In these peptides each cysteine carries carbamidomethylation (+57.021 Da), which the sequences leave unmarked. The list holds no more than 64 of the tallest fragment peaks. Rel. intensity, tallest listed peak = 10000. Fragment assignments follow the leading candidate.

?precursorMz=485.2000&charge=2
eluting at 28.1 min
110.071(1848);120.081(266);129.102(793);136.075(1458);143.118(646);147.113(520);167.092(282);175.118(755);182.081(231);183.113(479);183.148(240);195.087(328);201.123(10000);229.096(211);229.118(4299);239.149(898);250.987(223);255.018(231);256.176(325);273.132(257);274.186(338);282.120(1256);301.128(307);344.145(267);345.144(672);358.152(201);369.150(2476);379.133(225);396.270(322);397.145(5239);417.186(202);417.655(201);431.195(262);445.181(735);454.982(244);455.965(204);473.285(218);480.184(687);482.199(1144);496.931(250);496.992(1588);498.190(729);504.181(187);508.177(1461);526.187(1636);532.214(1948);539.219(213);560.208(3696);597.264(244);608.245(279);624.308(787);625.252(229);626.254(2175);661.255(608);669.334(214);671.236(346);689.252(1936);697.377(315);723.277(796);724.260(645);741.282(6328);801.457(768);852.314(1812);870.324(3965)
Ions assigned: immonium H 110.071 | immonium Y 136.075 | GH-CO internal 167.092 | y1 182.081 | GH internal 195.087 | a2 201.123 | b2 229.118 | HY-CO internal 273.132 | SGH internal 282.120 | HY internal 301.128 | b3 344.145 | y2 345.144 | GHY internal 358.152 | DSGH internal 397.145 | SGHY internal 445.181 | y3 482.199 | y4 539.219 | a6 597.264 | y5-H2O 608.245 | b6 625.252 | y5 626.254 | y6-H2O 723.277 | y6 741.282 | y7-H2O 852.314 | y7 870.324
Assignment: VEDSGHYY
Certainty: almost certain, 99%
Alternative assignments: -
Modified residues: none; Intensity explained: 61%; Cleavages seen: 7 of 7; Protein: Interleukin-1 receptor type 1 (IL1R1, P14778); Location: 88-95; Protein's organism: Homo sapiens; Measured neutral mass: 968.385 Da; Residues the ladder does not order: none

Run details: Sample from Homo sapiens. Acquired with HCD fragmentation.